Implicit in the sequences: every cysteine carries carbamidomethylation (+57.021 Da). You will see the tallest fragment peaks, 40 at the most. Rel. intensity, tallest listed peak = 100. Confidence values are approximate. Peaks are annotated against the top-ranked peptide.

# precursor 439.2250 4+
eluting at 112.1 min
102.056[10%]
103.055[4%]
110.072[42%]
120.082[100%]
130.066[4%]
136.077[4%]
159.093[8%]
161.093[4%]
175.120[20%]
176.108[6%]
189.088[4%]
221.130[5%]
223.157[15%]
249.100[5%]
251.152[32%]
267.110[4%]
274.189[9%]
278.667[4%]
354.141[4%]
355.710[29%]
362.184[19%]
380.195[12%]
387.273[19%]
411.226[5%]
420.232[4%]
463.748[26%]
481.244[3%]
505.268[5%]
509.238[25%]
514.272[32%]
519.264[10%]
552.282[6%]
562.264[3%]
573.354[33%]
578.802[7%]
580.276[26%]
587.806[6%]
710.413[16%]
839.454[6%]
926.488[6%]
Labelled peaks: 175.120 y1 +R, 274.189 y2 +V, 387.273 y3 +L, 573.354 y4 +W, 710.413 y5 +H, 355.710 y5^2+, 839.454 y6 +E, 420.232 y6^2+, 926.488 y7 +S, 463.748 y7^2+, 514.272 y8^2+ +T, 587.806 y9^2+ +F, 251.152 b2 +HL, 380.195 b3 +E, 509.238 b4 +E, 580.276 b5 +A, 278.667 y4-NH3^2+, 411.226 y6-H2O^2+, 505.268 y8-H2O^2+, 578.802 y9-H2O^2+, 362.184 b3-H2O, 562.264 b5-H2O, 223.157 a2, 481.244 a4, 552.282 a5, 161.093 int(TS-CO), 189.088 int(TS), 249.100 int(EH-H2O), 267.110 int(EH), 354.141 int(SEH), 102.056 imm E, 110.072 imm H, 120.082 imm F, 159.093 imm W
Sequence: HLEEAFTSEHWLVR
Chance of being right: 0.99
Modifications: none; Calculated monoisotopic mass: 1752.8584 Da; Error: +7.1 ppm; Protein: Dolichyl-diphosphooligosaccharide--protein glycosyltransferase subunit STT3B (STT3B, Q8TCJ2); Residues: 755-768

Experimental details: This one is from Homo sapiens. Recorded for this sample: method: Q Exactive, LC-MS/MS. The digestion used trypsin. The fragmentation method was HCD.